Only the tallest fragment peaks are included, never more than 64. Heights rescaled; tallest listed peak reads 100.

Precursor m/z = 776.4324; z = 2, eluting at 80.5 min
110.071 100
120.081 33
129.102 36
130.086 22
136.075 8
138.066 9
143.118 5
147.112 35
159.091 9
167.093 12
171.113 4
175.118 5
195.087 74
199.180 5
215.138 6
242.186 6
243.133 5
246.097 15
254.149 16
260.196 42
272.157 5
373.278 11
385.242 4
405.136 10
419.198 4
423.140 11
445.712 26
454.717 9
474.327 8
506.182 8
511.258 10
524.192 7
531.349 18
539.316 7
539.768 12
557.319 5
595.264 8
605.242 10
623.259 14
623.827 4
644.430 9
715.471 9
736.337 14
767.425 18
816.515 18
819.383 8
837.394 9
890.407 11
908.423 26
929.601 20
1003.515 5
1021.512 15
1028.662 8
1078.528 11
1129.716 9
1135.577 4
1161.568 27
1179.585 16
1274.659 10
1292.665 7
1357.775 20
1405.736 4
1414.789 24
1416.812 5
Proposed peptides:
1. HGC(nem)TVLTALGTILK: very strong
Chemical formula: C69H118N18O20S
Calculated mass: 1550.8490 Da
Mass error: +0.8 ppm
Explained intensity: 87%
Bond coverage: 13 of 13
Source protein: Myoglobin (Mb, Q9QZ76)
Protein positions: 65-78
Species: Rattus norvegicus
Measured neutral mass: 1550.850 Da
Peak annotations:
110.071 100 imm(H)
120.081 33 unknown
129.102 36 y1-H2O+
130.086 22 y1-NH3+
136.075 8 unknown
138.066 9 unknown
143.118 5 internal-LG-CO
147.112 35 y1+
159.091 9 unknown
167.093 12 a2+
171.113 4 internal-LG
175.118 5 unknown
195.087 74 b2+
199.180 5 unknown
215.138 6 internal-LT
242.186 6 y2-H2O+
243.133 5 unknown
246.097 15 unknown
254.149 16 internal-LGT-H2O
260.196 42 y2+
272.157 5 internal-LGT
373.278 11 y3+
385.242 4 internal-VLTA
405.136 10 b3-H2O+
419.198 4 b7++
423.140 11 b3+
445.712 26 b8-H2O++
454.717 9 b8++
474.327 8 y4+
506.182 8 b4-H2O+
511.258 10 b9++
524.192 7 b4+
531.349 18 y5+
539.316 7 unknown
539.768 12 b10++
557.319 5 unknown
595.264 8 a5+
605.242 10 b5-H2O+
623.259 14 b5+
623.827 4 unknown
644.430 9 y6+
715.471 9 y7+
736.337 14 b6+
767.425 18 prec-H2O++
816.515 18 y8+
819.383 8 b7-H2O+
837.394 9 b7+
890.407 11 b8-H2O+
908.423 26 b8+
929.601 20 y9+
1003.515 5 unknown
1021.512 15 b9+
1028.662 8 y10+
1078.528 11 b10+
1129.716 9 y11+
1135.577 4 unknown
1161.568 27 b11-H2O+
1179.585 16 b11+
1274.659 10 b12-H2O+
1292.665 7 b12+
1357.775 20 y12+
1405.736 4 b13+
1414.789 24 y13+
1416.812 5 unknown

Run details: The sample material stems from Rattus norvegicus. Cleavage enzyme: trypsin. MS used: Q Exactive HF.